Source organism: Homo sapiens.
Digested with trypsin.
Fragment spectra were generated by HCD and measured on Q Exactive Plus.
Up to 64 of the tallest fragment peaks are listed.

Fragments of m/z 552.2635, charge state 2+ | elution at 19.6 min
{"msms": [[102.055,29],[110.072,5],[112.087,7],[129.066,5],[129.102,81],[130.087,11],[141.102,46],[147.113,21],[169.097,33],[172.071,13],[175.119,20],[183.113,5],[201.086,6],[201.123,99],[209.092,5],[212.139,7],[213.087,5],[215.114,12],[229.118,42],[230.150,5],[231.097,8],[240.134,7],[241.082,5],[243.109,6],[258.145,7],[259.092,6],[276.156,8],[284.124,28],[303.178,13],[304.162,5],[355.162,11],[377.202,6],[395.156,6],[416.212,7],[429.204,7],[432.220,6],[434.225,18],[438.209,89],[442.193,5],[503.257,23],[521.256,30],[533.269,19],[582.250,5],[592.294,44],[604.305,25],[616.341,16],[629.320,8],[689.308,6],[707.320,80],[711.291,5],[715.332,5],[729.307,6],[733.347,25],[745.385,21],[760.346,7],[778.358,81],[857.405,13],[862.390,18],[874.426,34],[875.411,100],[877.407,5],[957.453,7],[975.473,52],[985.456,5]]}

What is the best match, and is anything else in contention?
* VEPADASGTEK (prob. 99%)

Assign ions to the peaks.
{"875.411": "y9", "201.123": "a2", "438.209": "y9 2+", "129.102": "y1-H2O", "778.358": "y8", "707.320": "y7", "141.102": "int(PA-CO)", "592.294": "y6", "229.118": "b2", "169.097": "int(PA)", "521.256": "y5", "102.055": "immonium E", "284.124": "int(PAD)", "147.113": "y1", "434.225": "y4", "857.405": "y9-H2O", "355.162": "int(PADA)", "130.087": "y1-NH3", "231.097": "int(TE)", "276.156": "y2", "760.346": "y8-H2O", "429.204": "y9-H2O 2+", "258.145": "y2-H2O", "416.212": "y4-H2O", "377.202": "y3", "689.308": "y7-H2O", "442.193": "int(PADAS)", "213.087": "int(TE-H2O)"}

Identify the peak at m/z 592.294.
That peak, m/z 592.294, is y6: the last 6 residues (ASGTEK), charge 1+.

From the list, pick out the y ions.
y1, y2, y3, y4, y5, y6, y7, y8 and y9.